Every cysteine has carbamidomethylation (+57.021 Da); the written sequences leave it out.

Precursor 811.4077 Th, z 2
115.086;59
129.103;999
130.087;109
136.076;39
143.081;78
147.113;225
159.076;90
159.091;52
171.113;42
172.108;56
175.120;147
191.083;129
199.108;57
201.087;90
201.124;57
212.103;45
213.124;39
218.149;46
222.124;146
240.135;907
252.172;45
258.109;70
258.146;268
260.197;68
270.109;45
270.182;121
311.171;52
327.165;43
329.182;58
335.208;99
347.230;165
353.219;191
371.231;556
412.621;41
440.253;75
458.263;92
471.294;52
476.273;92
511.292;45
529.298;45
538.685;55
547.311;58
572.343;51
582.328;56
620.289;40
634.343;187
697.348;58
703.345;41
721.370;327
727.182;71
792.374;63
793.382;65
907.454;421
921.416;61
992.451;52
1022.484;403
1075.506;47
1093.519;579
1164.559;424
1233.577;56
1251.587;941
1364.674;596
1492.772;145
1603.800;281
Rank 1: EKLSAADWSSAESLK (99%)
Modifications: none | Calculated monoisotopic mass: 1620.7995 Da | Mass error: +0.8 ppm | Bonds covered: 14 of 14 | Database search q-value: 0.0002 | Protein's organism: Streptomyces rimosus | Neutral mass: 1620.801 Da
Peaks accounted for:
ion	m/z
y1	147.113
y2	260.197
y3	347.230
y4	476.273
y5	547.311
y6	634.343
y7	721.370
y8	907.454
y9	1022.484
y10	1093.519
y11	1164.559
y12	1251.587
y13	1364.674
y14	1492.772
b2	258.146
b3	371.231
b4	458.263
b5	529.298
b10	1075.506
y1-H2O	129.103
y1-NH3	130.087
y12-H2O	1233.577
b2-H2O	240.135
b3-H2O	353.219
b4-H2O	440.253
b5-H2O	511.292
b6-H2O	582.328
b7-H2O	697.348
internal AA-CO	115.086
internal AA	143.081
internal SA	159.076
internal AE	201.087
internal LS	201.124
internal AAD	258.109
immonium W	159.091

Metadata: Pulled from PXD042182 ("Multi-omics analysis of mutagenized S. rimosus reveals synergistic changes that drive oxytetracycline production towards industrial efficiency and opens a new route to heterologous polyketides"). Sample origin: Streptomyces rimosus subsp. rimosus. Sample conditions: material: cells. Cleavage enzyme: trypsin. Recorded on Q Exactive HF. The peak lists were processed by MaxQuant, which moves fragments of known charge to their 1+ m/z.